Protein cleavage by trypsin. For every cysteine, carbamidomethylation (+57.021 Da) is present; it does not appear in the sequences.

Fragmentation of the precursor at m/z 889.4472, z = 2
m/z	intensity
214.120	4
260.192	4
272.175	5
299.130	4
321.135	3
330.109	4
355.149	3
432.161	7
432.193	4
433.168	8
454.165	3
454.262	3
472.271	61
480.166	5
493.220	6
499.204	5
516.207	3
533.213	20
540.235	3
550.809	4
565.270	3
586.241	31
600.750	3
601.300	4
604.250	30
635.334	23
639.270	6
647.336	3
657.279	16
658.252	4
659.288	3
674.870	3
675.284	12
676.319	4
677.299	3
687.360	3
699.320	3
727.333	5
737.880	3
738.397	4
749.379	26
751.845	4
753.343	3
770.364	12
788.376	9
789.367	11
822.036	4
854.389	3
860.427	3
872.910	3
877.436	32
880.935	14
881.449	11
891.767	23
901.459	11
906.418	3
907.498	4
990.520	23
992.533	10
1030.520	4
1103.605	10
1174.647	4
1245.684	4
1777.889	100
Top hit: STDQTAALLQNYPDLK, 0.98
Modifications: none
Calculated monoisotopic mass: 1776.8894 Da
Error: -5.4 ppm
Explained intensity: 69%
Backbone bonds with an ion: 10 of 15
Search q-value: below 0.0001
Measured neutral mass: 1776.880 Da
Order not fixed by the main ion series: S1-D3, Q4-T5, P13-D14, L15-K16
Interpreted peaks:
260.19  y2
454.26  y4-H2O
472.27  y4
533.21  b5
586.24  b6-H2O
604.25  b6
635.33  y5
657.28  b7-H2O
658.25  b7-NH3
675.28  b7
737.88  y13++
749.38  y6
770.36  b8-H2O
788.38  b8
860.43  y7-NH3
877.44  y7
880.94  precursor-NH3++
901.46  b9
990.52  y8
1103.61  y9
1174.65  y10
1245.68  y11
1777.89  precursor